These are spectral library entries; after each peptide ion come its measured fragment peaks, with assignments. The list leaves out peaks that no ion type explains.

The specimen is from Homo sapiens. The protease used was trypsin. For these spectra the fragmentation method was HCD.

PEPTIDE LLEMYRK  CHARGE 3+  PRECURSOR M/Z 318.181
726.360,39 (y5);
597.318,100 (y4);
580.254,9 (int. EMYR);
466.276,48 (y3);
420.227,29 (y6 2+);
354.679,25 (y5-H2O 2+);
303.215,8 (y2);
299.163,6 (y4 2+);
227.175,9 (b2);
199.181,61 (a2);
147.113,15 (y1);
136.075,22 (Y immonium);
130.086,8 (y1-NH3);
129.102,8 (y1-H2O)
ID confidence: near certain, 99%

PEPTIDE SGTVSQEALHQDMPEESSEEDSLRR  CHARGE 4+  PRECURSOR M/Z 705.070
1064.972,15 (y18 2+);
1029.453,17 (y17 2+);
973.421,62 (y16 2+ isotope);
972.919,45 (y16 2+);
904.393,30 (y15 2+);
895.886,33 (y15-NH3 2+);
840.365,29 (y14 2+);
825.041,20 (y21 3+);
783.348,47 (y13 2+ isotope);
782.850,44 (y13 2+);
717.328,63 (y12 2+);
539.757,24 (y9 2+);
531.337,51 (y4);
416.176,24 (int. SQEA);
381.150,25 (int. HQD);
345.175,26 (b4);
327.167,37 (b4-H2O);
266.172,47 (y4 2+);
246.108,56 (b3);
228.098,100 (b3-H2O);
175.119,48 (y1);
110.072,30 (H immonium)
ID confidence: near certain, 99%

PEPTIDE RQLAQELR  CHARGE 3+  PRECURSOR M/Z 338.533
616.341,7 (y5);
599.315,2 (y5-NH3);
597.349,3 (b5);
545.304,54 (y4);
528.278,42 (y4-NH3);
527.291,12 (y4-H2O);
469.289,34 (b4);
441.294,15 (a4);
417.245,38 (y3);
398.251,100 (b3);
381.228,4 (b3-NH3);
370.256,41 (a3);
288.203,53 (y2);
285.167,78 (b2);
271.176,8 (y2-NH3);
268.139,4 (b2-NH3);
267.157,1 (b2-H2O);
257.173,3 (a2);
175.119,33 (y1);
158.092,8 (y1-NH3);
157.108,7 (y1-H2O);
112.087,2 (R-NH3 immonium)
ID confidence: near certain, 99%